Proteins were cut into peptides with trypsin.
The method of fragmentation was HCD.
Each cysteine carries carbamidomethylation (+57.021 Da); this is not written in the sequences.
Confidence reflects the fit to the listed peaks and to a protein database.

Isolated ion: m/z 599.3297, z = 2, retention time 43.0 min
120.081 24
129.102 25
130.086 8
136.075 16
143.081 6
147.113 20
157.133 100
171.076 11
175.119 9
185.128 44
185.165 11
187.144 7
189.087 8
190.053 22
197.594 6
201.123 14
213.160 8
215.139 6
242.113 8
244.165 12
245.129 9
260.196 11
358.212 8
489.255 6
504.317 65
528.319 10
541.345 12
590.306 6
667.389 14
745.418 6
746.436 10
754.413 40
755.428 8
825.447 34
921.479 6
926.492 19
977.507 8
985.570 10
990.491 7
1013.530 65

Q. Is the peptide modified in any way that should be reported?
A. No.

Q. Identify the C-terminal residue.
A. Lysine, i.e. K.

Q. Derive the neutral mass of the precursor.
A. 1196.645 Da. Working: subtract the proton mass 1.00728 from the m/z, then multiply by 2.

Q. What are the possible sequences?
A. {"ALSTASYPFIK": "99%"}

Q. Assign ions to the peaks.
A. 147.113 [y1 +K], 260.196 [y2 +I], 504.317 [y4 +PF], 754.413 [y6 +SY], 825.447 [y7 +A], 926.492 [y8 +T], 1013.530 [y9 +S], 185.128 [b2 +AL], 129.102 [y1-H2O], 130.086 [y1-NH3], 157.133 [a2], 244.165 [a3], 171.076 [ST-H2O internal], 189.087 [ST internal], 201.123 [LS internal], 245.129 [PF internal], 358.212 [PFI internal], 120.081 [imm. F], 136.075 [imm. Y]